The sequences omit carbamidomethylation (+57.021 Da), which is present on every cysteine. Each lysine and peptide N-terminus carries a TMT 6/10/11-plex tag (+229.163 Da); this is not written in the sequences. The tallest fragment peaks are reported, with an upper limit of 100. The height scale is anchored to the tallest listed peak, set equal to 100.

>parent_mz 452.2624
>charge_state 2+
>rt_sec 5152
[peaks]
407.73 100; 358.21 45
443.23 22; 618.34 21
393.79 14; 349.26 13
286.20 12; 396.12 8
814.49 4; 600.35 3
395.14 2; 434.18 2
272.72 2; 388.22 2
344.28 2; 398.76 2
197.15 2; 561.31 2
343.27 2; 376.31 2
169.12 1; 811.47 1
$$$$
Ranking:
1. LMGSPVA, 0.98
Chemical formula: C37[13C]4H71N8[15N]O11S
Matched intensity: 25%
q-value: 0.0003
Protein match: Serine/Arginine-related protein 53 (RSRC1, Q96IZ7)
Residues: 328-334
Protein's organism: Homo sapiens
Order not fixed by the main ion series: M2-S4, P5-V6
Assignments: y(3) = 286.20, b(1) = 343.27, prec-H2O²⁺ = 443.23, y(6) = 561.31, b(4)-H2O = 600.35, b(4) = 618.34, b(6) = 814.49

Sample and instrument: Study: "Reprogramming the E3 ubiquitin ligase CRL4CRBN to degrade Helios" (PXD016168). The analysed material came from Homo sapiens. The proteins had been digested by trypsin. Fragmentation by CID; spectra measured on Orbitrap Fusion Lumos. Expect fragment mass errors of up to 0.5 m/z.